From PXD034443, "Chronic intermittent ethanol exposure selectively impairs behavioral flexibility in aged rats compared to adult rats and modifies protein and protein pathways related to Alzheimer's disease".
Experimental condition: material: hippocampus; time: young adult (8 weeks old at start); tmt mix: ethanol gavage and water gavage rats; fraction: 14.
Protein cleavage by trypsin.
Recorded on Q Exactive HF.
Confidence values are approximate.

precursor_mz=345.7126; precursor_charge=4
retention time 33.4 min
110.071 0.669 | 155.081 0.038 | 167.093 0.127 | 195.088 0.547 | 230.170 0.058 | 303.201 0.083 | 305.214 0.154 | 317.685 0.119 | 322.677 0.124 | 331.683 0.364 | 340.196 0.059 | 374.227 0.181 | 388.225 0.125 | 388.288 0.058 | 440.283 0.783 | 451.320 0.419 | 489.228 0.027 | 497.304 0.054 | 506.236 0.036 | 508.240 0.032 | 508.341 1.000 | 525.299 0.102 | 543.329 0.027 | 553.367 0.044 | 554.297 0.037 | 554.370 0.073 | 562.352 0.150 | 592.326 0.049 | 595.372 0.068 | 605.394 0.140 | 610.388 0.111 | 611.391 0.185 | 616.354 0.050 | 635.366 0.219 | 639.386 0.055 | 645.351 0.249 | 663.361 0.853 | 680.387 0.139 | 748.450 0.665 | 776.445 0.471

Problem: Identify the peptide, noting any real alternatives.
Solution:
#1 (+304.21)-HGYIPGK(+304.21): strong

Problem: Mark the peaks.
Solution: 110.071 imm H, 303.201 y3++, 305.214 cleaved tag, 322.677 b3-H2O++, 331.683 b3++, 388.225 b4++, 451.320 y1, 508.341 y2, 605.394 y3

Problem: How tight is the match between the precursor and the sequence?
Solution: Against the calculated m/z of 345.7127, the error is -0.4 ppm.

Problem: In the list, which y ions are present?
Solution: y1, y2 and y3.

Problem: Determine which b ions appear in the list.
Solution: b3 and b4.